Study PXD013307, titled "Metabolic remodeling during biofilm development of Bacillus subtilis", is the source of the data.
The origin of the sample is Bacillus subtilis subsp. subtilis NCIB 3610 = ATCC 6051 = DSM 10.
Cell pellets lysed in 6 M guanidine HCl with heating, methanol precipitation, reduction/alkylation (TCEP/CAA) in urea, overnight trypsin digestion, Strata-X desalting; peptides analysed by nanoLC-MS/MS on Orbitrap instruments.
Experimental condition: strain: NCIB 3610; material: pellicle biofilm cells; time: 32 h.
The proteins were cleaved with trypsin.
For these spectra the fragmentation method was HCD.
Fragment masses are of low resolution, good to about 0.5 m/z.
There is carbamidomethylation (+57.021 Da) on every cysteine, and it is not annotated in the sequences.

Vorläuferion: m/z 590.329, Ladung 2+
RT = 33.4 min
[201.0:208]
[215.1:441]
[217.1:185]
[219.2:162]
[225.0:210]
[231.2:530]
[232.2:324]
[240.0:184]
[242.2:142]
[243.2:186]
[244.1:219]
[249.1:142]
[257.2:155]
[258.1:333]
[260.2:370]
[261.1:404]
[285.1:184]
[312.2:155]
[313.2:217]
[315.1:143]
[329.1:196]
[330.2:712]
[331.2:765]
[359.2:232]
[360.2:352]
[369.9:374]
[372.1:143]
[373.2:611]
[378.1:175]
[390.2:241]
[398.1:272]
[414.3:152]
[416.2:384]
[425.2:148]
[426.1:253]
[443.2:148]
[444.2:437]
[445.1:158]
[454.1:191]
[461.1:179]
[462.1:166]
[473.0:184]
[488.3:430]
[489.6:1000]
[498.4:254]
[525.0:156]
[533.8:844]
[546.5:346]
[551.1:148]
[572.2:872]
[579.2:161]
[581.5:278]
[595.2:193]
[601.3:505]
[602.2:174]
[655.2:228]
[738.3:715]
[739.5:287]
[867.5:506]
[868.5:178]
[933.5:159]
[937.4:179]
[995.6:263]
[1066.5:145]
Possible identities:
- IAQEHLDVVR | secure
Elemental formula: C51H86N16O16
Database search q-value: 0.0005
Protein's organism: Bacillus subtilis
Precursor neutral mass: 1178.643 Da
Specificity: one end was not made by the enzyme
Residues the ladder does not order: V8-R10
Fragment ions:
mz,ion
533.8,y9^2
738.3,y6
373.2,y3
867.5,y7
601.3,y5
488.3,y4
369.9,y6^2
739.5,y6 13C
581.5,prec-H2O^2
995.6,y8
498.4,y8^2
313.2,b3
285.1,a3
868.5,y7 13C
602.2,y5 13C
579.2,b5
257.2,y2-NH3
414.3,a4
425.2,b4-NH3
1066.5,y9